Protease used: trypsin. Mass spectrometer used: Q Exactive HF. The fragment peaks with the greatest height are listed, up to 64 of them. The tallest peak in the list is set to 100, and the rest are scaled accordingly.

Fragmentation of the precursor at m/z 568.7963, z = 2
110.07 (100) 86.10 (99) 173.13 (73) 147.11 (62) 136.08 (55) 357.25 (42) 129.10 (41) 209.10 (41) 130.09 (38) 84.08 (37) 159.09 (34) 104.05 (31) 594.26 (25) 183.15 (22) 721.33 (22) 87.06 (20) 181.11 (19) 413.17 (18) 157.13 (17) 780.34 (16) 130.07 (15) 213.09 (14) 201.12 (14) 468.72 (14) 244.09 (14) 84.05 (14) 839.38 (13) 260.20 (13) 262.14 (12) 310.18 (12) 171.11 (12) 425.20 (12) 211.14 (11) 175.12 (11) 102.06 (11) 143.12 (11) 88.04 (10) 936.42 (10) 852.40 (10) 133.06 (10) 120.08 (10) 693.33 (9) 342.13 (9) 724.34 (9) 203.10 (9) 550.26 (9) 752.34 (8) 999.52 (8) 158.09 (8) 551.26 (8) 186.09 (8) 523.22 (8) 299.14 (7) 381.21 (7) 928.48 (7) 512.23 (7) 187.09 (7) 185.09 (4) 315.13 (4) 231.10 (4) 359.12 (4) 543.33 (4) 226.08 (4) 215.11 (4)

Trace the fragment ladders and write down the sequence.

Neutral precursor mass: 1135.578 Da, from m/z 568.7963 at charge 2+.

y ladder as read from the C-terminus, with water plus a proton (19.018) as the base:
y1 147.11: +128.09 = K
y2 260.20: +113.09 = L/I
y3 357.25: +97.05 = P
y4 543.33: +186.08 = W
y? 928.48: +385.15 = an unassigned stretch
y? 999.52: +71.04 = A
Step from the final y ion to the whole peptide (MH+): 137.07 = H

Starting from a proton (1.007), the b series reads from the N-terminus:
b2 209.10: +208.09 = a gap that may be A + H (this step gives no order)
b? 523.22: +314.12 = a gap that may be Q + W (this step gives no order)
b? 594.26: +71.04 = A
b? 780.34: +186.08 = W
Step from the final b ion to the whole peptide (MH+ - H2O): 338.23 = an unassigned stretch

What the steps support is HA(314.12 Da)AWPLK; they leave the rest open. Any L could be I.

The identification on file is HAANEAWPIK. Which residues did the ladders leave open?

Gap 314.12 -> ANE (314.123)
Whole peptide: calculated 1135.577 Da, measured 1135.578.

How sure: high, 99%
Peak assignments: {"84.05": "E-H2O immonium", "84.08": "K-NH3 immonium", "86.10": "L/I immonium", "87.06": "N immonium", "102.06": "E immonium", "110.07": "H immonium", "129.10": "y1-H2O+", "130.09": "y1-NH3+", "147.11": "y1+", "158.09": "int. AN-CO", "159.09": "W immonium", "181.11": "a2+", "183.15": "int. PI-CO", "186.09": "int. AN", "209.10": "b2+", "211.14": "int. PI", "226.08": "int. NE-H2O", "244.09": "int. NE", "260.20": "y2+", "357.25": "y3+", "523.22": "b5+", "543.33": "y4+", "594.26": "b6+", "780.34": "b7+", "928.48": "y8+", "999.52": "y9+"}